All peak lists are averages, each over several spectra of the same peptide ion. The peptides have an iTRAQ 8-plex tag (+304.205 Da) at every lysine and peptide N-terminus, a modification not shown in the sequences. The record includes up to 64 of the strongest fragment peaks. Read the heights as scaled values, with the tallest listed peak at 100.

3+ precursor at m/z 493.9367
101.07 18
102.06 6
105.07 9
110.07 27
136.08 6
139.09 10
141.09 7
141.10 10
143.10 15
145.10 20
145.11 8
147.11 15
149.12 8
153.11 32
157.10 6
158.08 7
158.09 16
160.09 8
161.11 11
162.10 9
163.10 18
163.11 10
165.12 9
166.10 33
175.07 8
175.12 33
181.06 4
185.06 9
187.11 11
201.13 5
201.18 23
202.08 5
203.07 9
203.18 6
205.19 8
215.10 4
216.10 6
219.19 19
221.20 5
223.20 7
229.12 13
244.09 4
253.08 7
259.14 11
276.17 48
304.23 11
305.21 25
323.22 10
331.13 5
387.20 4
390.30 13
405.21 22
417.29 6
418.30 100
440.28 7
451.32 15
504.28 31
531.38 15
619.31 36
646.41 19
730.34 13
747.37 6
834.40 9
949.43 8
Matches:
1. LIDSQDVETR: 0.99
PTMs: only the fixed ones
Formula: C55[13C]7H106N17[15N]O23
Share of listed intensity explained: 56%
Source protein: CTP synthase (pyrG, P0A7E5)
Location: 327-336
Labelled peaks: 175.12 [y1] | 276.17 [y2] | 405.21 [y3] | 504.28 [y4] | 619.31 [y5] | 747.37 [y6] | 834.40 [y7] | 949.43 [y8] | 418.30 [b1] | 531.38 [b2] | 646.41 [b3] | 158.09 [y1-NH3] | 259.14 [y2-NH3] | 387.20 [y3-H2O] | 730.34 [y6-NH3] | 390.30 [a1] | 175.07 [int(DS-CO)] | 185.06 [int(DS-H2O)] | 187.11 [int(DV-CO)] | 201.13 [int(ID-CO)] | 203.07 [int(DS)] | 215.10 [int(DV)] | 216.10 [int(SQ)] | 229.12 [int(ID)] | 244.09 [int(QD)] | 331.13 [int(DSQ)] | 101.07 [imm(Q)] | 102.06 [imm(E)] | 305.21 [intact tag]

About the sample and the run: Origin (species): Escherichia coli. Spectra were acquired by HCD fragmentation.